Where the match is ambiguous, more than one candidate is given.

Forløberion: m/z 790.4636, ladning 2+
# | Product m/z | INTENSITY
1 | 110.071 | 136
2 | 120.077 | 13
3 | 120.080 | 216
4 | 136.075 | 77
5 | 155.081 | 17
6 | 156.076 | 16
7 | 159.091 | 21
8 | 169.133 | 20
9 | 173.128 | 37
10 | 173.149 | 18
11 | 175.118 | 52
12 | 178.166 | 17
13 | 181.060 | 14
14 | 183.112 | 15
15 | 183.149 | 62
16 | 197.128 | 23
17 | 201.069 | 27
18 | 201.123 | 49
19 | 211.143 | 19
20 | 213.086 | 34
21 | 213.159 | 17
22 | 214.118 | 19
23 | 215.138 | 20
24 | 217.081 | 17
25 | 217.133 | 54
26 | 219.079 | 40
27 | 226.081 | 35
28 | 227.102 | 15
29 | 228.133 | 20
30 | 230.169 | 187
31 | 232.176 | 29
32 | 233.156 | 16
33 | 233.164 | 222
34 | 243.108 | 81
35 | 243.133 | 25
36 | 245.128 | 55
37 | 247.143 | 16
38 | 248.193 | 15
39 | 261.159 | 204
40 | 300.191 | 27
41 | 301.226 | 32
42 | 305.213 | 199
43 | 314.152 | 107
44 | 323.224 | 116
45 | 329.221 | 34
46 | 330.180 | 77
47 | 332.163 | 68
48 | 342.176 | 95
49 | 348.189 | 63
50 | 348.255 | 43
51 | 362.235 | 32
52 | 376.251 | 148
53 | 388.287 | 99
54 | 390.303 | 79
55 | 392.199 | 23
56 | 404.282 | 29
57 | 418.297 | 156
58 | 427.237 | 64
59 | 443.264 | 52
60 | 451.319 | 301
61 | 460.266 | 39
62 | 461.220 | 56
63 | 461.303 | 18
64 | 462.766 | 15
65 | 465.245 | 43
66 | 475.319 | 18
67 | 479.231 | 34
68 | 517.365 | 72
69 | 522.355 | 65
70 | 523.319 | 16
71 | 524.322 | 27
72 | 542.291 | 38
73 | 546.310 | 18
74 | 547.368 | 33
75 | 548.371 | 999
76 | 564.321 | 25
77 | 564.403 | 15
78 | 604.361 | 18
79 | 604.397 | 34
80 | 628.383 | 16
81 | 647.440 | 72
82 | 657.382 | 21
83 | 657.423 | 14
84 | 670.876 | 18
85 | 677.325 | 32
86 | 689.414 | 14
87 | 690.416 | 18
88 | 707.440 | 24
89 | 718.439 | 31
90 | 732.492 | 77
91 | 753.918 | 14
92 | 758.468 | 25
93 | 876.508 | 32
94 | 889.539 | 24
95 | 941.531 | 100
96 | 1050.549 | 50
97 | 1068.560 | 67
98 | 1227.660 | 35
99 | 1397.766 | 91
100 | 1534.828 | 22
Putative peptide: FLMSLVNQVPK[+304.2071], probability 99%
Modifications: a TMTpro tag on K11
Molecular formula: C67[13C]7H123N15[15N]2O18S
Error: -0.1 ppm
Share of listed intensity explained: 43%
Backbone bonds with an ion: 7 of 10
Protein match: Eukaryotic translation initiation factor 3 subunit F (Eif3f, Q9DCH4)
Residues: 311-321
Annotation: 120.080: imm. F, 233.164: a2, 261.159: b2, 300.191: internal-SLV, 305.213: intact tag, 314.152: internal-LMS-H2O, 332.163: internal-LMS, 342.176: internal-VNQ, 392.199: b3, 451.319: y1, 461.220: b4-H2O, 479.231: b4, 548.371: y2, 647.440: y3, 758.468: y4-NH3, 889.539: y5

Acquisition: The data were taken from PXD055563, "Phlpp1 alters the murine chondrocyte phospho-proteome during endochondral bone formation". The sample was taken from Mus musculus. The sample: material: chondrocytes; extract: total protein (unenriched); fraction: 12. Digestion protease: trypsin. Data acquired on Orbitrap Fusion Lumos.